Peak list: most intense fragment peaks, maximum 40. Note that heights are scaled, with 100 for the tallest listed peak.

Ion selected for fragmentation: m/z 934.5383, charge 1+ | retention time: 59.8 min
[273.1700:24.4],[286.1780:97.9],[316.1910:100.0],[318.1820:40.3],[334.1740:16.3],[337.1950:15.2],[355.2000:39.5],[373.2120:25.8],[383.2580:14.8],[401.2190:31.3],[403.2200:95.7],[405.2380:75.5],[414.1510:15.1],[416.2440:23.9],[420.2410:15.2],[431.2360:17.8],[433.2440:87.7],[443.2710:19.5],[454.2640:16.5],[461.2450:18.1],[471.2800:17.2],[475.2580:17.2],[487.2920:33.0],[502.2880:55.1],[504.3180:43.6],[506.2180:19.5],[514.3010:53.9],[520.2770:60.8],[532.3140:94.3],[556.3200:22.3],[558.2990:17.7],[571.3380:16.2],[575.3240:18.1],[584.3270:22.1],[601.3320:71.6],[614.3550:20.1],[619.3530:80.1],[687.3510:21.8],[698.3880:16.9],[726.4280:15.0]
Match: TLAFVSPSL (0.99)
Calculated monoisotopic mass: 933.5171 Da
Share of listed intensity explained: 58%
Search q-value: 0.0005
Source protein: Transcriptional repressor p66-alpha (GATAD2A, Q86YP4)
Residues: 593-601
Observed mass: 933.531 Da
Fragment annotation:
* 316.19 = y3
* 286.18 = b3
* 403.22 = y4
* 532.31 = b5
* 433.24 = b4
* 619.35 = b6
* 601.33 = b6-H2O
* 502.29 = y5
* 514.30 = b5-H2O
* 504.32 = a5
* 318.18 = internal AFV
* 431.24 = internal FVSP
* 698.39 = b7-H2O
* 334.17 = internal FVS

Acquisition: Sample species: Homo sapiens. The sample: material: pancreatic islets; clinical group: non-diabetic donor; treatment: none (untreated); extract: HLA class I-bound peptides (W6/32 immunoprecipitation). No protease was added before measurement. Instrument of acquisition: timsTOF SCP.